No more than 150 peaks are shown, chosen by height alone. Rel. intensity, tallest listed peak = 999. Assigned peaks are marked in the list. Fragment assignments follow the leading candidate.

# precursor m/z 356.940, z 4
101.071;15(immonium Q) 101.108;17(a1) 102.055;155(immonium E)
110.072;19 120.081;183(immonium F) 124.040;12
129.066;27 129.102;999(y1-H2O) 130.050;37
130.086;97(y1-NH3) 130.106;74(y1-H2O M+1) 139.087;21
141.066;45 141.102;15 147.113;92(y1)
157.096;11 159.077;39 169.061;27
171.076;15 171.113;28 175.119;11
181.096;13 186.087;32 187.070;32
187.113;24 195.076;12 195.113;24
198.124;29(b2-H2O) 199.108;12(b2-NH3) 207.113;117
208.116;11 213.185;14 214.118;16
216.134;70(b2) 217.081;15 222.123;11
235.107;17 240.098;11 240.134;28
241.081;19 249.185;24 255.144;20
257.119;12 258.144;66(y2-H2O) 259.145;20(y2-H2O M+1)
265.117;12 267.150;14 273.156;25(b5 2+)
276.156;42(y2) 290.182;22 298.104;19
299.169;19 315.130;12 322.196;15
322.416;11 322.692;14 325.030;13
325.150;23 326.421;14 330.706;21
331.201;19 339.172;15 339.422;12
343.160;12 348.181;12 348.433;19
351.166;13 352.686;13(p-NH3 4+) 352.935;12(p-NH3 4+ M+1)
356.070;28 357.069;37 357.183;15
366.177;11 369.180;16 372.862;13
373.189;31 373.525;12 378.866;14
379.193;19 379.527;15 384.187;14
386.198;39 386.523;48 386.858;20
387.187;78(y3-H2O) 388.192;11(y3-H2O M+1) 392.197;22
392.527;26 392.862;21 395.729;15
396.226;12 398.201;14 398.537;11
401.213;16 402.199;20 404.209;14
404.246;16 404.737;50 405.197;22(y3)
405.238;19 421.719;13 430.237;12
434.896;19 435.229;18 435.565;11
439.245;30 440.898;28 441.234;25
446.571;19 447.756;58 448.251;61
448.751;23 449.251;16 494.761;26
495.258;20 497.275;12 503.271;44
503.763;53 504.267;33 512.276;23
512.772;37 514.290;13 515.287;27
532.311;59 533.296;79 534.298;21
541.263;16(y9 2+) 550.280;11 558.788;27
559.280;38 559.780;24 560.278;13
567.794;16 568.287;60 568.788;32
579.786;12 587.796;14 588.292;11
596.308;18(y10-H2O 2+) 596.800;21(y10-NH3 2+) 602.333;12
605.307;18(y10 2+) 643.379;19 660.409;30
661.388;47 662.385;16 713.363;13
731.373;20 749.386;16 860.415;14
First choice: KSKNSFLQSEEK
Estimated probability: 98%
Mods: none
Theoretical neutral mass: 1423.7307 Da
Backbone bonds with an ion: 6 of 11
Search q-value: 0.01
Protein: Uncharacterized protein C16orf46 (C16orf46, Q6P387)
Protein positions: 228-239
Species: Homo sapiens

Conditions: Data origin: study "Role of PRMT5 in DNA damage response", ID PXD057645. The sample is from Homo sapiens. The protein sample was treated with trypsin for digestion. Acquisition details: instrument Orbitrap Exploris 240, fragmentation HCD.